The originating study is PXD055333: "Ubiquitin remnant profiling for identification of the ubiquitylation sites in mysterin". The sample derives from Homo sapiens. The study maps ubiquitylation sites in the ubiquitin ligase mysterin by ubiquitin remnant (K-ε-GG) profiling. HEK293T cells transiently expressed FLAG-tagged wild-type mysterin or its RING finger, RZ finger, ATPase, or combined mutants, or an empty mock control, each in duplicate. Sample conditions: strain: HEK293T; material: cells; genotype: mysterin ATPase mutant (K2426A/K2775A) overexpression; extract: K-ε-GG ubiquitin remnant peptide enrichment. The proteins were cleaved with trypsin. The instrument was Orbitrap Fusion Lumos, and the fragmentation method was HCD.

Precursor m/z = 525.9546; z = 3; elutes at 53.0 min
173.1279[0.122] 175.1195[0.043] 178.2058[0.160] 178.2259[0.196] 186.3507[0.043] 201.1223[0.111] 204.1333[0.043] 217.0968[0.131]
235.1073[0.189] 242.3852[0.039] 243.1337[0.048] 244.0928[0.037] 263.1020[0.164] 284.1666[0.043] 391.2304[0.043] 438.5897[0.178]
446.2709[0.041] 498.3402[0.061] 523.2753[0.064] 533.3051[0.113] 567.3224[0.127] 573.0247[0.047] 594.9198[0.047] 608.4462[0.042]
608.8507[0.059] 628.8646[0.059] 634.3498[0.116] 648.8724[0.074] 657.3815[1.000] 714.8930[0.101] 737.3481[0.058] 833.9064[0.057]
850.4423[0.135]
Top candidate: FDPVRVDITSK(gg)GK (firm)
Modified residues: a diglycine remnant of ubiquitin on K11; Elemental formula: C69H114N20O22; Error: +0.2 ppm; Bond coverage: 7 of 12; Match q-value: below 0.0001; Source protein: Endoplasmic reticulum membrane protein complex subunit 7 (EMC7, Q9NPA0); Location: 105-117; Taxon: Homo sapiens; Measured neutral mass: 1574.842 Da
Peak annotations: 204.13 (y2) | 235.11 (a2) | 263.10 (b2) | 438.59 (y11+++) | 446.27 (y3) | 533.31 (y4) | 567.32 (internal PVRVD) | 608.85 (y10++) | 634.35 (y5) | 648.87 (y11-NH3++) | 657.38 (y11++) | 714.89 (y12++)